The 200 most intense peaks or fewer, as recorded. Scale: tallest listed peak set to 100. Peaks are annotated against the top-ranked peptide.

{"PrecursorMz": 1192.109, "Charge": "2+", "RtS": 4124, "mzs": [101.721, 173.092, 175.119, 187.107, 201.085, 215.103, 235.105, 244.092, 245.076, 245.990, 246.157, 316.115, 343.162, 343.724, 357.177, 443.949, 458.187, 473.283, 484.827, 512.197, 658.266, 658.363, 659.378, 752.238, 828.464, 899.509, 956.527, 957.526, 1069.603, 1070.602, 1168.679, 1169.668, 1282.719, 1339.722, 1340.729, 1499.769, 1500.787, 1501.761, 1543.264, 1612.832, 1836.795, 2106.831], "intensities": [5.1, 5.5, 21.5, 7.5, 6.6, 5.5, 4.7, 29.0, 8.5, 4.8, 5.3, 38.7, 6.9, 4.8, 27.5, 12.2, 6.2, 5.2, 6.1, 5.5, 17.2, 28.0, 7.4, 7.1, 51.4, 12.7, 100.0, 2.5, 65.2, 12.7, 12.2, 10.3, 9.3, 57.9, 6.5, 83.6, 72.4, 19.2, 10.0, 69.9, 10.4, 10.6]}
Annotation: 175.119 y1+, 246.157 y2+, 473.283 y4+, 658.363 y6+, 828.464 y8+, 899.509 y9+, 956.527 y10+, 1069.603 y11+, 1168.679 y12+, 1282.719 y13+, 1339.722 y14+, 1499.769 y15+, 1612.832 y16+, 201.085 b2+, 316.115 b3+, 658.266 b6+, 512.197 b5-NH3+, 173.092 a2+, 187.107 int(DV-CO), 215.103 int(DV), 244.092 int(NE), 245.076 int(ED), 343.162 int(VNE), 357.177 int(NEL), 458.187 int(EDVN), 957.526 y10+ isotope, 1070.602 y11+ isotope, 1340.729 y14+ isotope
Candidate peptides: {"AEDVNELIC(cam)GNVLGAGLGQNIAR": "confident, 99%"}
Mods: carbamidomethylation on C9
Elemental formula: C99H167N31O35S
Theoretical neutral mass: 2382.1962 Da
Cleavages seen: 16 of 22
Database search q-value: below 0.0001
Precursor neutral mass: 2382.203 Da
Order not shown by the fragments: A1-E2, V4-E6, G16-L17, G18-Q19, N20-I21

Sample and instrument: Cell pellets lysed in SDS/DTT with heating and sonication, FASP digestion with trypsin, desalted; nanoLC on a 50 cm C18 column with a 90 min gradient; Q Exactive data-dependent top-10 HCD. Experimental condition: material: cell pellet. Protease: trypsin. Instrument | Q Exactive.